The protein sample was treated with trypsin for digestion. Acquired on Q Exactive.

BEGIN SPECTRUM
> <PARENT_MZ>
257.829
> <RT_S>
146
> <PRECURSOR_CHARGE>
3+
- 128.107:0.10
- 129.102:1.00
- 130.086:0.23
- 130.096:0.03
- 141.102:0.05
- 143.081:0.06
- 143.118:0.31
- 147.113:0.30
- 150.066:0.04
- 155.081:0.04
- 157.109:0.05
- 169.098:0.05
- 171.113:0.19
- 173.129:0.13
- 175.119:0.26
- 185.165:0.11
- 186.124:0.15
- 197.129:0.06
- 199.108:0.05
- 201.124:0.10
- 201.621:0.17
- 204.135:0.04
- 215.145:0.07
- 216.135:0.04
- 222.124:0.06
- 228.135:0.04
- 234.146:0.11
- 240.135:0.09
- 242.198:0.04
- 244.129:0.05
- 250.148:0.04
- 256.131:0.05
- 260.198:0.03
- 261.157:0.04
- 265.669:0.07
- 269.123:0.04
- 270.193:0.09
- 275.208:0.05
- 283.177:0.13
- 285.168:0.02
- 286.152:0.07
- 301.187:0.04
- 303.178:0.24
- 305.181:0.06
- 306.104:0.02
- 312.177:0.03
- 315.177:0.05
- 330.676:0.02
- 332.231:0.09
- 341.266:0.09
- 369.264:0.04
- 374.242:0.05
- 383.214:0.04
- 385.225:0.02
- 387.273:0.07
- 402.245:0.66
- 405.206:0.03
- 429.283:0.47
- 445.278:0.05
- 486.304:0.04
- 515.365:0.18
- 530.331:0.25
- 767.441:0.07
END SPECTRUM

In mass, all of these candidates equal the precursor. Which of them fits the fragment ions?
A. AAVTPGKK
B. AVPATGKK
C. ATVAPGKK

A
Per candidate, the matched b and y ions number 8 for A, 5 for B and 5 for C.

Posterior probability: 99%
Peak assignments: 129.102 = y(1)-H2O | 130.086 = y(1)-NH3 | 143.081 = b(2) | 147.113 = y(1) | 215.145 = y(4)++ | 256.131 = TPG internal | 265.669 = y(5)++ | 275.208 = y(2) | 283.177 = PGK internal | 332.231 = y(3) | 429.283 = y(4) | 530.331 = y(5)